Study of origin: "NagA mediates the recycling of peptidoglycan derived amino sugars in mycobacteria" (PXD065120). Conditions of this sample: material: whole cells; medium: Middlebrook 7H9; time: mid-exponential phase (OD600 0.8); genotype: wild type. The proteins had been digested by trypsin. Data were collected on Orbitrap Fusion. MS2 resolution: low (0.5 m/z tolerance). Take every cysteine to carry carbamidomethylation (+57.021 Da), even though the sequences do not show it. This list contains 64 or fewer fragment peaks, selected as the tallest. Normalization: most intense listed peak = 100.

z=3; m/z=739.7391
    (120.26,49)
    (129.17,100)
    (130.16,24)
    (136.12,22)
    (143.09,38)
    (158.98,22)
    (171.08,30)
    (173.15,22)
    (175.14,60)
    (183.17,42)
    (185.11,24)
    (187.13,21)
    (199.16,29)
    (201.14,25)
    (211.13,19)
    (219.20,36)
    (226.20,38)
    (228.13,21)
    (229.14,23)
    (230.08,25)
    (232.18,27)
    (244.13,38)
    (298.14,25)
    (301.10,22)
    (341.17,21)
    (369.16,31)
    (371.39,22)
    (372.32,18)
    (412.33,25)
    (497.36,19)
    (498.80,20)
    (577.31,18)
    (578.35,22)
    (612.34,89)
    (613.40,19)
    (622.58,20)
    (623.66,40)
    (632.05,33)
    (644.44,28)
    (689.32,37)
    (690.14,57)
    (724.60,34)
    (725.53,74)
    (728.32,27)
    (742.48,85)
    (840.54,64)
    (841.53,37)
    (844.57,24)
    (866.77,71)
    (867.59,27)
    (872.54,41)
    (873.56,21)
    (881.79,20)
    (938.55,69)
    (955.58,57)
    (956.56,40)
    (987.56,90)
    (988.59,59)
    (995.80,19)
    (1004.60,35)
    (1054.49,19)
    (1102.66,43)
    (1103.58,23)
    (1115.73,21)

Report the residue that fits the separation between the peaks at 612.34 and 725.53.
The peaks are 113.19 apart, matching leucine or isoleucine (L/I) with residue mass 113.08.

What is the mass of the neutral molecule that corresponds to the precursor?
Take the m/z, subtract 1.00728, multiply what remains by 3, and you get 2216.195 Da.

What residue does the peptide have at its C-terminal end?
Arginine, i.e. R.

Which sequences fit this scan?
* RVQLDLFDKFDVPINLER - 98%

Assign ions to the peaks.
immonium F = 120.26, a1 = 129.17, y1 = 175.14, a2 = 228.13, y6++ = 371.39, b4 = 497.36, b5 = 612.34, b5 iso1 = 613.40, b10++ = 632.05, y5 = 644.44, b11++ = 689.32, b6 = 725.53, y7 = 840.54, y7 iso1 = 841.53, b7 = 872.54, b7 iso1 = 873.56, y8 = 955.58, y8 iso1 = 956.56, b8 = 987.56, b8 iso1 = 988.59, y9 = 1102.66, y9 iso1 = 1103.58, b9 = 1115.73

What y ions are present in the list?
y1, y5, y6, y7, y8 and y9.

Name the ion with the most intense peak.
Peak at m/z 129.17, assigned a1: the first residue (R), charge 1+, minus CO.